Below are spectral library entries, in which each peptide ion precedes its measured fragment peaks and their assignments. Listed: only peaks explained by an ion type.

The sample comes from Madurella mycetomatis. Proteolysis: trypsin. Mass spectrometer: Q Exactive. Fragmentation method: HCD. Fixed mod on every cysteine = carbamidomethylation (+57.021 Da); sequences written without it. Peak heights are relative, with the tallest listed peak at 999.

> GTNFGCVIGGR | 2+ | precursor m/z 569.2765
141.065 : 215 (b2-H2O)
158.091 : 152 (y1-NH3)
159.076 : 115 (b2)
175.119 : 487 (y1)
218.059 : 140 (internal GC)
234.122 : 166 (internal NF-CO)
255.109 : 182 (b3-H2O)
262.116 : 131 (internal NF)
272.135 : 145 (y3-NH3)
289.162 : 225 (y3)
402.245 : 269 (y4)
459.203 : 126 (b5-H2O)
501.315 : 182 (y5)
661.346 : 220 (y6)
718.365 : 999 (y7)
ID confidence: 0.99

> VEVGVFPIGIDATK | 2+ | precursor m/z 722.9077
147.112 : 93 (y1)
183.149 : 258 (internal PI-CO)
201.123 : 999 (a2)
211.108 : 95 (b2-H2O)
211.144 : 190 (internal PI)
217.134 : 93 (internal FP-CO)
229.118 : 996 (b2)
245.128 : 97 (internal FP)
248.161 : 160 (y2)
256.166 : 238 (internal VGV)
268.166 : 183 (internal PIG)
286.139 : 220 (internal EVG)
319.198 : 130 (y3)
357.175 : 138 (internal GIDA)
357.214 : 107 (a4)
381.251 : 126 (internal PIGI)
385.209 : 201 (b4)
415.235 : 104 (internal FPIG)
434.224 : 327 (y4)
496.276 : 175 (internal PIGID)
586.315 : 94 (y6-H2O)
604.331 : 504 (y6)
717.412 : 96 (y7)
796.448 : 96 (y8-H2O)
814.469 : 719 (y8)
961.532 : 346 (y9)
1117.615 : 138 (y11)
ID confidence: 0.99